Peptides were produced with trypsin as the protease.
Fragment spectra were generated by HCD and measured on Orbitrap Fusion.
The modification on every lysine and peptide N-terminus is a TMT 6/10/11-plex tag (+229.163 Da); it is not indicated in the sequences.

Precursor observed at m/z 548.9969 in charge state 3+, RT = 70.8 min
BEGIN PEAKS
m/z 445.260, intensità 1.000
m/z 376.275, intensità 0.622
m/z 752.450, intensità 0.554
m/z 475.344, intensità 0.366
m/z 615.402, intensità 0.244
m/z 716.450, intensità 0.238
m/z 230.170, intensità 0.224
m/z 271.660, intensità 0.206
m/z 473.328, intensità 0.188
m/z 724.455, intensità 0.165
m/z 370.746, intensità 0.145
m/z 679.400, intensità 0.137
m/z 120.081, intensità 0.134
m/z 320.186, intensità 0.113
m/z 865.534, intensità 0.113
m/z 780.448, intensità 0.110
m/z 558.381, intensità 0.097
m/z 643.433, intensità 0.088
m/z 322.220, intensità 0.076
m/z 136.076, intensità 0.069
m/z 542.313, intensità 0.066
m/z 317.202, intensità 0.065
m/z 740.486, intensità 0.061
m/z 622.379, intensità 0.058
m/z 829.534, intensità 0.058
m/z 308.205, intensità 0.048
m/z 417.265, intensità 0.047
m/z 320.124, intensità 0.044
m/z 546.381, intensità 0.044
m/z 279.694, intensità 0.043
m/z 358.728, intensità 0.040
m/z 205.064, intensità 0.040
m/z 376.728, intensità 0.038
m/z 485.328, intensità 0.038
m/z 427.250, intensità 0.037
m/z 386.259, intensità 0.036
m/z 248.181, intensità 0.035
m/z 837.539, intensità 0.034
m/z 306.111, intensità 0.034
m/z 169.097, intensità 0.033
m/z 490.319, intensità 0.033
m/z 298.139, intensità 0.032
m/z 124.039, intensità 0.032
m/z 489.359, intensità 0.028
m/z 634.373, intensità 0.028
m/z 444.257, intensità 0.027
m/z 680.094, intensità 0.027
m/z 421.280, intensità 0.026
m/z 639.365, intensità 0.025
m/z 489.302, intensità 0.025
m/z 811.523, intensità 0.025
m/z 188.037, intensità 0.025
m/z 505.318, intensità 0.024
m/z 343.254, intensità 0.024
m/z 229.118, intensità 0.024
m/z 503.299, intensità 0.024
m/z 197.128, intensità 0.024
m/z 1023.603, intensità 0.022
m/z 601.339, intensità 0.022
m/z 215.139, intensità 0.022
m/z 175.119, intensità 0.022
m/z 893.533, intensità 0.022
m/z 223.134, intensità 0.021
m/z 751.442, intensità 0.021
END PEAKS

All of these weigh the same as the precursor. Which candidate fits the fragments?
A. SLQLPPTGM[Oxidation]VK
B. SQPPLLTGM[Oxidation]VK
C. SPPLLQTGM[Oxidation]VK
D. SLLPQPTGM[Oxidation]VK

B

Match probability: 99%
Assigned peaks: 197.128 is internal-LT-H2O; 205.064 is internal-GM[Oxidation]; 215.139 is internal-LT; 230.170 is intact tag; 306.111 is internal-TGM[Oxidation]; 317.202 is b1; 376.275 is y1; 417.265 is a2; 421.280 is internal-PPLL; 427.250 is b2-H2O; 445.260 is b2; 475.344 is y2; 542.313 is b3; 558.381 is y3-CH4SO; 615.402 is y4-CH4SO; 622.379 is y3; 639.365 is b4; 679.400 is y4; 716.450 is y5-CH4SO; 724.455 is a5; 752.450 is b5; 780.448 is y5; 829.534 is y6-CH4SO; 837.539 is a6; 865.534 is b6; 893.533 is y6; 1023.603 is b8